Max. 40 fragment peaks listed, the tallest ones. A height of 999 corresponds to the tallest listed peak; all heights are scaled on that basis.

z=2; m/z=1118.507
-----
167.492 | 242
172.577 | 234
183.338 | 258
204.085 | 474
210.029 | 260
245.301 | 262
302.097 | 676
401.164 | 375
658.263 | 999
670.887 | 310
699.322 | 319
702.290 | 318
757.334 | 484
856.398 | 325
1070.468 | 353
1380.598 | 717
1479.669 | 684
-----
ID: [Carbamidomethyl]-DEVQEVVYFSAADHEPESK [35%]
Observed mass: 2234.999 Da
Ion assignments: y10 at 1070.468, y12 at 1380.598, y13 at 1479.669, b2 at 302.097, b3 at 401.164, b5 at 658.263, b6 at 757.334, b7 at 856.398

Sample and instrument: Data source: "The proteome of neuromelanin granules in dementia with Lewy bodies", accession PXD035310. Species sampled: Homo sapiens. Digested with trypsin. Measured on Orbitrap Fusion Lumos (HCD).